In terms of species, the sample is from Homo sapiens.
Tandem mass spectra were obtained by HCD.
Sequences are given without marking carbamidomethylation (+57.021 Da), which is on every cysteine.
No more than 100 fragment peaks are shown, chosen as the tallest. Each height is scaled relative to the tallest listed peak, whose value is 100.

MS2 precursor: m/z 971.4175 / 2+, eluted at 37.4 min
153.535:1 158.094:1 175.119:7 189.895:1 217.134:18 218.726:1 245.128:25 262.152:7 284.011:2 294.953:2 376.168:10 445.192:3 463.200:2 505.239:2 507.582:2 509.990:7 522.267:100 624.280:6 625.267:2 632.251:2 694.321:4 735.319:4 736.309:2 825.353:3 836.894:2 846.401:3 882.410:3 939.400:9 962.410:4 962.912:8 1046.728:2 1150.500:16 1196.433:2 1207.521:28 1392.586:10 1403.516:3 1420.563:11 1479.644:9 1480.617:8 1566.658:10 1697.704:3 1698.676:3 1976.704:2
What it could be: {"PFMSSGQGPNGGMGDPYSR": "99%"}
Elemental formula: C81H120N24O28S2
Theoretical neutral mass: 1940.8145 Da
Error: +3.0 ppm
Intensity explained: 85%
Backbone bonds with an ion: 12 of 18
Protein match: AT-rich interactive domain-containing protein 1A (ARID1A, O14497)
Precursor neutral mass: 1940.820 Da
Annotated peaks: 158.09 [y1-17], 175.12 [y1], 217.13 [a2], 245.13 [b2], 262.15 [y2], 376.17 [b3], 445.19 [b4-18], 463.20 [b4], 505.24 [y4-17], 522.27 [y4], 694.32 [y6], 735.32 [b7], 825.35 [y7], 939.40 [y9], 962.41 [prec-18(2+)], 962.91 [prec-17(2+)], 1150.50 [y11], 1207.52 [y12], 1392.59 [y14], 1403.52 [b15-17], 1420.56 [b15], 1479.64 [y15], 1566.66 [y16], 1697.70 [y17]